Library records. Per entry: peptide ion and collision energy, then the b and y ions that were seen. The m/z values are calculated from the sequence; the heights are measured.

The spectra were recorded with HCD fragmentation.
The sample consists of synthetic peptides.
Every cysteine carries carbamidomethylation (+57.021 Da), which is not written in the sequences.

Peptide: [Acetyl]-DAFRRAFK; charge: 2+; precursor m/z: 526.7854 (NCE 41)
[147.113,43] y1,
[229.082,18] b2,
[294.181,19] y2,
[339.214,4] y5^2,
[344.680,47] b5^2,
[365.218,8] y3,
[376.150,5] b3,
[380.198,11] b6^2,
[412.748,4] y6^2,
[448.267,100] y7^2,
[453.733,9] b7^2,
[521.319,12] y4,
[906.458,2] b7

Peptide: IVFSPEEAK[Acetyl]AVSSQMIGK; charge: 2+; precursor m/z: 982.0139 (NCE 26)
[147.113,5] y1,
[204.134,33] y2,
[213.160,51] b2,
[317.218,8] y3,
[360.228,26] b3,
[447.260,11] b4,
[663.349,8] y6,
[750.381,72] y7,
[758.887,100] y14^2,
[802.398,29] b7,
[849.450,19] y8,
[875.938,8] y16^2,
[920.487,51] y9,
[1090.593,24] y10,
[1114.578,8] b10,
[1161.630,22] y11,
[1516.768,61] y14,
[1603.800,16] y15

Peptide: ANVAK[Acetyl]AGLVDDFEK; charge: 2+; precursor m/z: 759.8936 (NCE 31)
[147.113,6] y1,
[186.087,84] b2,
[276.155,7] y2,
[285.156,55] b3,
[356.193,24] b4,
[423.224,16] y3,
[526.298,16] b5,
[538.251,20] y4,
[597.336,8] b6,
[617.819,1] y11^2,
[653.278,28] y5,
[654.357,2] b7,
[752.346,26] y6,
[767.441,2] b8,
[865.430,11] y7,
[922.452,82] y8,
[993.489,100] y9,
[1163.594,41] y10,
[1234.631,47] y11,
[1333.700,6] y12

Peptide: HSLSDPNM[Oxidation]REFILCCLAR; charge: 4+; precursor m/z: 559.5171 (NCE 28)
[175.119,7] y1,
[225.098,10] b2,
[246.156,13] y2,
[260.139,5] y4^2,
[338.182,3] b3,
[340.154,19] y5^2,
[359.240,20] y3,
[395.177,1] b10^3,
[396.696,10] y6^2,
[444.200,1] b11^3,
[519.271,64] y4,
[540.241,30] b5,
[565.942,5] y13^3,
[592.262,22] b10^2,
[665.796,98] b11^2,
[679.301,98] y5,
[722.338,100] b12^2,
[742.862,3] y11^2,
[778.880,27] b13^2,
[792.385,35] y6,
[848.410,1] y13^2,
[858.895,3] b14^2

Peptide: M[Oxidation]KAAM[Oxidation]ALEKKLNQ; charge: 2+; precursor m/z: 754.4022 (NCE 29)
[147.076,30] y1,
[261.119,70] y2,
[276.138,90] b2,
[347.175,80] b3,
[374.203,30] y3,
[418.212,40] b4,
[502.298,50] y4,
[567.804,20] b10^2,
[616.837,30] y11^2,
[624.346,50] b11^2,
[630.393,50] y5,
[680.884,20] y12^2,
[681.368,100] b12^2,
[749.368,10] b7,
[759.436,40] y6,
[872.520,30] y7,
[878.411,20] b8,
[943.557,40] y8,
[1090.593,20] y9,
[1134.601,20] b10,
[1161.630,40] y10,
[1232.667,40] y11,
[1247.685,20] b11

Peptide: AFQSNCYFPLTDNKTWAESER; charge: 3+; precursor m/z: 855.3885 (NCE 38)
[175.119,61] y1,
[219.113,41] b2,
[304.162,9] y2,
[347.171,12] b3,
[391.194,48] y3,
[503.751,4] y8^2,
[520.236,27] y4,
[560.773,4] y9^2,
[591.273,49] y5,
[668.810,8] y11^2,
[725.352,7] y12^2,
[773.878,31] y13^2,
[777.353,78] y6,
[847.413,6] y14^2,
[878.400,100] y7,
[1006.495,27] y8,
[1120.538,63] y9,
[1235.565,21] y10,
[1336.613,42] y11,
[1449.697,14] y12,
[1546.750,72] y13,
[1693.818,10] y14

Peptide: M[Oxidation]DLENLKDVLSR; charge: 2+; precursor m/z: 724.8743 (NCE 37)
[175.119,34] y1,
[262.151,26] y2,
[263.070,100] b2,
[359.216,5] y6^2,
[375.235,28] y3,
[376.154,61] b3,
[415.758,3] y7^2,
[472.780,15] y8^2,
[474.303,99] y4,
[505.196,10] b4,
[537.301,10] y9^2,
[589.330,87] y5,
[593.843,32] y10^2,
[619.239,5] b5,
[651.357,11] y11^2,
[717.425,96] y6,
[732.323,3] b6,
[830.509,48] y7,
[944.552,77] y8,
[975.445,3] b8,
[1073.595,63] y9,
[1186.679,18] y10,
[1301.706,8] y11